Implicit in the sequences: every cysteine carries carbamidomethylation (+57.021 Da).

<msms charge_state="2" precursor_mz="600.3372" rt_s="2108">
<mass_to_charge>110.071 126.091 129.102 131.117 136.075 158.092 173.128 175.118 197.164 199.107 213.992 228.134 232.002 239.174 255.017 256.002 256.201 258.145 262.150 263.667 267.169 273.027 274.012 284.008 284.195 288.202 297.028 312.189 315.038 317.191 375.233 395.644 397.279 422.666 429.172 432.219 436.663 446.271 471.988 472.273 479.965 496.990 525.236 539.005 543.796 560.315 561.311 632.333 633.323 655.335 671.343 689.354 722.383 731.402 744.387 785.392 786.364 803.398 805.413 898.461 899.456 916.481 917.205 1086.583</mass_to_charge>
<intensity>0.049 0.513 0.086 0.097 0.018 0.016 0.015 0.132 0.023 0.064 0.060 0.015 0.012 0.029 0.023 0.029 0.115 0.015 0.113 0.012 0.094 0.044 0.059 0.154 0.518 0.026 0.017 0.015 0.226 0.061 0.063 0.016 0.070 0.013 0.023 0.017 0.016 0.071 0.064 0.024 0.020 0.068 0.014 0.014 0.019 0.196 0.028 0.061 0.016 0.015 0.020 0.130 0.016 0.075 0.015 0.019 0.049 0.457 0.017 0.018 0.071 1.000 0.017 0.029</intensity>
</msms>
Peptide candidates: {"LK[+42.0106]LNENAISR": "about even, 55%", "[+42.0106]-LKLNENAISR": "about even, 40%"}
Localization is not certain.
Protein: Tripartite motif-containing protein 16 (TRIM16, O95361); Organism: Homo sapiens
Annotation (top candidate): 916.481 (y(8)), 284.195 (b(2)), 126.091 (K(ac)-NH3 immonium), 803.398 (y(7)), 560.315 (y(5)), 175.118 (y(1)), 689.354 (y(6)), 256.201 (a(2)), 262.150 (y(2)), 267.169 (b(2)-NH3), 446.271 (y(4)), 899.456 (y(8)-NH3), 397.279 (b(3)), 375.233 (y(3)), 786.364 (y(7)-NH3), 1086.583 (y(9)), 429.172 (int(NENA)), 671.343 (y(6)-H2O), 543.796 (y(9)++), 785.392 (y(7)-H2O), 158.092 (y(1)-NH3), 228.134 (int(LN))

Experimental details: The sample material stems from Homo sapiens. The protein sample was treated with trypsin for digestion. Ions fragmented via HCD.